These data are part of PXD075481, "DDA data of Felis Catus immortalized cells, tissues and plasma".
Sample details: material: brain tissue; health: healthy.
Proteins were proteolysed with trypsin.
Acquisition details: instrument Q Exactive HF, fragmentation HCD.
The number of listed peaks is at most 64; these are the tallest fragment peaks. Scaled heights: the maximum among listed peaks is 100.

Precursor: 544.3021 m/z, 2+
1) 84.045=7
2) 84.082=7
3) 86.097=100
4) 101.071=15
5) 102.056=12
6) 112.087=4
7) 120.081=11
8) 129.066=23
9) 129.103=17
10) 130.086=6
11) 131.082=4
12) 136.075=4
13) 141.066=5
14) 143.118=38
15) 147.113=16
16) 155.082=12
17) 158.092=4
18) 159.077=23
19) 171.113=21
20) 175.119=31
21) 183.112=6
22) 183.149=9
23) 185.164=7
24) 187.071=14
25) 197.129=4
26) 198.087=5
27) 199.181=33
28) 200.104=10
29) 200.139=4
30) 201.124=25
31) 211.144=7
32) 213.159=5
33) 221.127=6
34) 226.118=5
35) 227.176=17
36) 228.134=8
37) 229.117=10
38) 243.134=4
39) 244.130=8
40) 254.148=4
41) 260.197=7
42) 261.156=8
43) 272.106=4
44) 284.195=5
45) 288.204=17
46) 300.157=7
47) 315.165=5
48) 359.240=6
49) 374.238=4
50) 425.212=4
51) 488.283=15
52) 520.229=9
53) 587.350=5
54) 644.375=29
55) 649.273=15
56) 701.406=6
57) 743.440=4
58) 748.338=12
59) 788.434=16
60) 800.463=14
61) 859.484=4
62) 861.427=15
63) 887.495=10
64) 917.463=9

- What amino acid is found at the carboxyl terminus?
  Arginine, R.

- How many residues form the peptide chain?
  10 amino acid residues.

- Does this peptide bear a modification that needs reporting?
  No reportable modification.

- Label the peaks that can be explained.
  84.045 = immonium E-H2O | 86.097 = immonium L/I | 102.056 = immonium E | 112.087 = immonium R-NH3 | 143.118 = a2 | 158.092 = y1-NH3 | 171.113 = b2 | 175.119 = y1 | 288.204 = y2 | 300.157 = b3 | 488.283 = y4 | 587.350 = y5 | 701.406 = y6 | 788.434 = y7 | 917.463 = y8

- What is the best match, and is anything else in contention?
  #1 GLESNVAELR	probable

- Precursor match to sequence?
  Error in ppm: +20.9 (calculated m/z 544.2907).

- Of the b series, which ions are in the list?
  b2 and b3.

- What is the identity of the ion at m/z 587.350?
  That peak, m/z 587.350, is y5: the last 5 residues (VAELR), charge 1+.

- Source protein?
  Lamin B2 (LMNB2, A0ABI7YKX7), residues 184 to 193.